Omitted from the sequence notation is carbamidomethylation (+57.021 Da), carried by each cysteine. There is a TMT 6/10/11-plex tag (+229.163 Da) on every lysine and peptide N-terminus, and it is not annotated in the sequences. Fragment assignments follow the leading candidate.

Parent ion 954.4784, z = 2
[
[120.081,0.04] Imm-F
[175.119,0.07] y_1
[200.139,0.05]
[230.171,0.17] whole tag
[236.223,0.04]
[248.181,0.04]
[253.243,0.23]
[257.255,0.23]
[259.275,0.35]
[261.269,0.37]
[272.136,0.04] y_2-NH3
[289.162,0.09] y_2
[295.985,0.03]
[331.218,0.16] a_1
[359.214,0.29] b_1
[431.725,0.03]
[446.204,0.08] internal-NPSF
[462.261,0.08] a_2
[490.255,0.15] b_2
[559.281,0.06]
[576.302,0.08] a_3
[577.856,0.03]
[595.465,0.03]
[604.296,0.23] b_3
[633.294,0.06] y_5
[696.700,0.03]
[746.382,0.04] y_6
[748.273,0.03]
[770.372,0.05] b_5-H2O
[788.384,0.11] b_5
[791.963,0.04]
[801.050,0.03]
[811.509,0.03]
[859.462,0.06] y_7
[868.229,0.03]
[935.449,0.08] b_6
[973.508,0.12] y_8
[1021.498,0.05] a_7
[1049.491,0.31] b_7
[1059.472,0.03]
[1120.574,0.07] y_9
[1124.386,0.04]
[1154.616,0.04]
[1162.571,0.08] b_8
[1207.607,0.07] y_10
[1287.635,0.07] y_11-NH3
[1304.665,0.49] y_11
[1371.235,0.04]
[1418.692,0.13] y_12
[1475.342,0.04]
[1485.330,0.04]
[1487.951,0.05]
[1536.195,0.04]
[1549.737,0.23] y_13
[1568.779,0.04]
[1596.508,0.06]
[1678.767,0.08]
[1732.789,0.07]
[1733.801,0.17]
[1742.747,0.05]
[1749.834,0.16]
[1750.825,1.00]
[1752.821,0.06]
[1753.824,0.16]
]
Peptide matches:
  EMNPSFNIISQENR | secure
Mods: only the fixed ones; Intensity explained: 48%; Bond coverage: 11 of 13; Source protein: E1 ubiquitin-activating enzyme (MGAL_10B049942, A0A8B6GA17); Measured neutral mass: 1906.942 Da; Stretches of unproven order: S10-E12

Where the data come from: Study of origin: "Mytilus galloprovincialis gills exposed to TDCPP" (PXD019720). Sample source (organism): Mytilus galloprovincialis. Digestion was done with trypsin. Instrument for these spectra: LTQ Orbitrap Elite.